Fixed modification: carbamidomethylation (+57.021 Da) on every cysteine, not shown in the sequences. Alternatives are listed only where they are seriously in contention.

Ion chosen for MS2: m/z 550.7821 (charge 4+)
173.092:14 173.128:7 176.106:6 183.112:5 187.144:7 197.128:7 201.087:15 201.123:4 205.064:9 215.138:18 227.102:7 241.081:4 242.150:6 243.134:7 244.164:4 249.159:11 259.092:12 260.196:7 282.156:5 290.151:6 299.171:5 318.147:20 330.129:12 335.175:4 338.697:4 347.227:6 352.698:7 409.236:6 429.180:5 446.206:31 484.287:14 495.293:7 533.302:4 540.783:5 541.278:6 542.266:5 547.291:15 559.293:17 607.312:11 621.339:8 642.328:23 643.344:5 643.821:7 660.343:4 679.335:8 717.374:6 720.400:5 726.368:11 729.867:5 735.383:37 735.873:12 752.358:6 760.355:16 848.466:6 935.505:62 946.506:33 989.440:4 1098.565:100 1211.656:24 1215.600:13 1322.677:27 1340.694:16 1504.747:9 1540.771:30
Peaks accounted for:
m/z 260.196: y(2)
m/z 347.227: y(3)
m/z 484.287: y(4)
m/z 621.339: y(5)
m/z 735.383: y(6)
m/z 848.466: y(7)
m/z 935.505: y(8)
m/z 1098.565: y(9)
m/z 1211.656: y(10)
m/z 1340.694: y(11)
m/z 1540.771: y(13)
m/z 205.064: b(2)
m/z 318.147: b(3)
m/z 446.206: b(4)
m/z 559.293: b(5)
m/z 660.343: b(6)
m/z 717.374: y(6)-H2O
m/z 540.783: y(9)-H2O^2
m/z 1322.677: y(11)-H2O
m/z 726.368: y(12)-H2O^2
m/z 429.180: b(4)-NH3
m/z 495.293: b(5)-CH4SO
m/z 541.278: b(5)-H2O
m/z 542.266: b(5)-NH3
m/z 642.328: b(6)-H2O
m/z 290.151: a(3)
m/z 173.092: int(TA)
m/z 173.128: int(SI-CO)
m/z 183.112: int(SI-H2O)
m/z 187.144: int(LT-CO)
m/z 197.128: int(LT-H2O)
m/z 201.087: int(AE)
m/z 201.123: int(SI)
m/z 215.138: int(LT)
m/z 241.081: int(EE-H2O)
m/z 242.150: int(LQ)
m/z 243.134: int(EI)
m/z 259.092: int(EE)
m/z 299.171: int(GLQ)
m/z 330.129: int(AEE)
Ranked matches:
1. M(ox)GLQLTAEEIYSINHHSLK (0.99)
Calculated mass: 2199.0994 Da | Matched intensity: 75% | Cleavages seen: 15 of 18 | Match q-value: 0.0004 | Measured neutral mass: 2199.099 Da | Residues the ladder does not order: M1-G2, A7-E8, L18-K19

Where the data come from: Sample source (organism): Flavobacterium johnsoniae. Experimental condition: strain: CJ1827 (streptomycin-resistant derivative of ATCC 17061); material: cell lysate; medium: Casitone Yeast Extract (CYE); extract: anti-GFP co-immunoprecipitation after DSSO cross-linking. The peptides come from proteins digested with trypsin. MS instrument: Q Exactive Plus. Fragments with a clear isotope pattern were recalculated as singly charged ions.